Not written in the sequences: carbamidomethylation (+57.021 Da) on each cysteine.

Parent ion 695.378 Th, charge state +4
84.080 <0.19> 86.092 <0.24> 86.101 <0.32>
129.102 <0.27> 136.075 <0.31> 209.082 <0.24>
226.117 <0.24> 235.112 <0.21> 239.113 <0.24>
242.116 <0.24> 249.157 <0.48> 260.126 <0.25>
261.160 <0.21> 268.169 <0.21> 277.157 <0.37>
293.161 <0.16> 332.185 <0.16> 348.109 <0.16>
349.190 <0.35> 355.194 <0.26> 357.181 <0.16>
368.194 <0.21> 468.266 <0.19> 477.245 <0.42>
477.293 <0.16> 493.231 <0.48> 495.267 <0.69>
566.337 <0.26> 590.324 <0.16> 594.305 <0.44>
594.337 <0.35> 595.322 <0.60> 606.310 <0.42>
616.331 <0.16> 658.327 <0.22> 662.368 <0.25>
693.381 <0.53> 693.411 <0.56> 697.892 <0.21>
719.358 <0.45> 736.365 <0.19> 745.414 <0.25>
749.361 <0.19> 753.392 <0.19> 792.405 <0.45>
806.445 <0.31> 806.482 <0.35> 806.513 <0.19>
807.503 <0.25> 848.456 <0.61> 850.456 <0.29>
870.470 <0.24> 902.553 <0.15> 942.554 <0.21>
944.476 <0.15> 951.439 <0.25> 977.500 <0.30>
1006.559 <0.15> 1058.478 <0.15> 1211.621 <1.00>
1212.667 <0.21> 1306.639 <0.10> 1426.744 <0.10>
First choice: YLPPATQVVLISATLPHEILEMTNK
Reliability: 90%
Modified residues: none
Share of listed intensity explained: 34%
Protein: Eukaryotic initiation factor 4A-III (EIF4A3, P38919)
Protein positions: 207-231
Measured neutral mass: 2777.483 Da
Stretches of unproven order: Y1-L2, P3-V8, V9-I11, S12-L15, P16-H17, L20-T23, N24-K25
Annotated peaks: y2 +NK (261.160), y6^2 (368.194), y7 +I (848.456), y8 +E (977.500), y10 +PH (1211.621), y10^2 (606.310), y14^2 (792.405), b2 +YL (277.157), b8 (870.470), y1-H2O (129.102), b7-H2O (753.392), a2 (249.157), int. SAT-H2O (242.116), int. SAT (260.126), int. LPHE (477.245), immonium K-NH3 (84.080), immonium Y (136.075)

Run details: Taxonomy: Homo sapiens. Digestion: trypsin. Source instrument: TripleTOF 5600.